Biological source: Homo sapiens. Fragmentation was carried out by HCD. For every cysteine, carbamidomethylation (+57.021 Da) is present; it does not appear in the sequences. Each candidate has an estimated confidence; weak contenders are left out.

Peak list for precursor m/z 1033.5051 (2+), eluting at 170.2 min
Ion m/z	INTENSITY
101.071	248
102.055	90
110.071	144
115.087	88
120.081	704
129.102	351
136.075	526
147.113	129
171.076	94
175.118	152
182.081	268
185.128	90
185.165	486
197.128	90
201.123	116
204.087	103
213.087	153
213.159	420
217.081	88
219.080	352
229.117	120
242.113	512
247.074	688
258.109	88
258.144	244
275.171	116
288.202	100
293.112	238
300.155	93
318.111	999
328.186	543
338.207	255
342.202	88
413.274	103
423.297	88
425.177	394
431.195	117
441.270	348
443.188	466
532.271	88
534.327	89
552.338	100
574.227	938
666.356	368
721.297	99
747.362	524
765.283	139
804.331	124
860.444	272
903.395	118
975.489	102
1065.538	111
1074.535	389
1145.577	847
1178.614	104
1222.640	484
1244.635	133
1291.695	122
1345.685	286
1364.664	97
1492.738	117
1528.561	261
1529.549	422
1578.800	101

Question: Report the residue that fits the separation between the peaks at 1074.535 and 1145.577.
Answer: With a residue mass of 71.037, alanine (A) matches the gap of 71.042.

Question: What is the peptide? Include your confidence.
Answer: [+42.0106]-AQSNMFTVADVLSQDELR
Conf.: highly likely, 90%
Other candidates: none

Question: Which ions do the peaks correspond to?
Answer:
574.227 → b5
1145.577 → y10
120.081 → immonium F
328.186 → int DVL
747.362 → y6
242.113 → b2
443.188 → b4
425.177 → b4-18
1074.535 → y9
1345.685 → y12
860.444 → y7
101.071 → immonium Q
175.118 → y1
1244.635 → y11
804.331 → b7-18
903.395 → b8-18
288.202 → y2
721.297 → b6
102.055 → immonium E
532.271 → y4

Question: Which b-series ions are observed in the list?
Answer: b2, b4, b5 and b6.

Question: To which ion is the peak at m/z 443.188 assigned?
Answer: The peak at m/z 443.188 is the ion b4, which here means the first 4 residues (AQSN), charge 1+.

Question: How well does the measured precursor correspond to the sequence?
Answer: The calculated m/z is 1033.4966, so the error is +8.2 ppm.

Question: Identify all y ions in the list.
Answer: y1, y2, y4, y6, y7, y9, y10, y11 and y12.